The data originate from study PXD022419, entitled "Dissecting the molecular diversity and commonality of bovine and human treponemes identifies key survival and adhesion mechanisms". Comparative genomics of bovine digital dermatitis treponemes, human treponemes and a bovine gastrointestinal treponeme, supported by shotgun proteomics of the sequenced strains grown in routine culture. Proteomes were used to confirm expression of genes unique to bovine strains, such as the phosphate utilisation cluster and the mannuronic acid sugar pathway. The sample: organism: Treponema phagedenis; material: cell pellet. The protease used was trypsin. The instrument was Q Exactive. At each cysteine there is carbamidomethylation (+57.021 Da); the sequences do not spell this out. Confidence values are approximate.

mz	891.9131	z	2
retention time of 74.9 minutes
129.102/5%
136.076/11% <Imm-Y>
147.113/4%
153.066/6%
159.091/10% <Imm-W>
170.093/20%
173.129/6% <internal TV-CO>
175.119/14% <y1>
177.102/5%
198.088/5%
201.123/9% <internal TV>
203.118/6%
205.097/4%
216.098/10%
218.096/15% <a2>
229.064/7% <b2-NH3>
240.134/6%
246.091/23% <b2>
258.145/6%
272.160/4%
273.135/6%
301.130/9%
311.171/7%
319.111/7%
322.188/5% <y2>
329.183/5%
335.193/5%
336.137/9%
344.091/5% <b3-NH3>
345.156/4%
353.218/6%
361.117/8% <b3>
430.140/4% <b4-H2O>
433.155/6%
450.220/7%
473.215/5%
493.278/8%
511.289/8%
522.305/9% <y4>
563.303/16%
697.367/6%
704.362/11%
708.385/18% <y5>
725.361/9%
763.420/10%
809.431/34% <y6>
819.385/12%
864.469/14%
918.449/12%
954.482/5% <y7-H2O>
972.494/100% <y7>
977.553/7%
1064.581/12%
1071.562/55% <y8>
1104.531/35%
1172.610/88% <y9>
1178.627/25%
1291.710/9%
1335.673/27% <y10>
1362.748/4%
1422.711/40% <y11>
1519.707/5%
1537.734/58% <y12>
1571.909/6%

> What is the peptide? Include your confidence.
- NMDSYTVYTWSLFR, very high, 99%
Probably co-isolated: GFNTAINSLTSILDTSK/2 at m/z 891.47, with y1 147.113, b2 205.097, y3 335.193, y4 450.220, y5 563.303, y7 763.420, y8 864.469, y9 977.553, y10 1064.581, y11 1178.627, y12 1291.710, y13 1362.748